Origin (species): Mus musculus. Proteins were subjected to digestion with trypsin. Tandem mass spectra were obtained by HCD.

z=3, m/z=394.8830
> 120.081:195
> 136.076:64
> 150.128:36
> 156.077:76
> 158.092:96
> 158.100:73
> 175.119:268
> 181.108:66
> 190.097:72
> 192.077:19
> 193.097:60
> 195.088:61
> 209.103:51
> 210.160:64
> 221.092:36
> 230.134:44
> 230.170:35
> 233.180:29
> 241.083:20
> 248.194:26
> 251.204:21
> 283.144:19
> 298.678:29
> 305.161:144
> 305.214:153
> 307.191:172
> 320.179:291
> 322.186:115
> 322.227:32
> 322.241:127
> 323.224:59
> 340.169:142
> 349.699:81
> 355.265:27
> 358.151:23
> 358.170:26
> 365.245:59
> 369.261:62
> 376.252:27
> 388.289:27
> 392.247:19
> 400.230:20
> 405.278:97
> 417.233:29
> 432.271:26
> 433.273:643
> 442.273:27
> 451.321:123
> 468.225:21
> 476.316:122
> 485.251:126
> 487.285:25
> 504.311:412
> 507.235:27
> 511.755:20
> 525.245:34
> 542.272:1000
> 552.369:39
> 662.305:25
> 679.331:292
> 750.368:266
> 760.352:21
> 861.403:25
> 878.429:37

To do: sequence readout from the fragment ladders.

The neutral mass of the precursor (m/z 394.8830, 3+) is 1181.627 Da.

y series from the C-terminal end, starting value H2O + H+ (19.018):
y1 175.119: +156.101 = R
y2 322.186: +147.067 = F
y3 485.251: +163.065 = Y
y4 542.272: +57.021 = G
y5 679.331: +137.059 = H
y6 750.368: +71.037 = A
Step from the final y ion to the whole peptide (MH+): 432.27 = Q with the terminal +304.21

Start at 1.007 (a proton) and follow the b series from the N-terminus:
b1 433.273: +432.266 = Q with the terminal +304.21
b2 504.311: +71.038 = A

The assignment is [TMTpro]-QAHGYFR, and calculation gives its mass as 1181.627 Da.

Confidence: 0.99
Peak assignments: 542.272 [y4] | 433.273 [b1] | 504.311 [b2] | 679.331 [y5] | 175.119 [y1] | 750.368 [y6] | 120.081 [imm(F)] | 305.214 [cleaved tag] | 305.161 [y2-NH3] | 340.169 [y5²⁺] | 485.251 [y3] | 476.316 [a2] | 322.186 [y2] | 405.278 [a1] | 158.092 [y1-NH3] | 349.699 [b4²⁺] | 181.108 [internal AH-CO] | 136.076 [imm(Y)] | 195.088 [internal HG] | 193.097 [internal GY-CO] | 209.103 [internal AH] | 221.092 [internal GY] | 525.245 [y4-NH3] | 662.305 [y5-NH3] | 487.285 [b2-NH3] | 358.151 [internal HGY] | 468.225 [y3-NH3]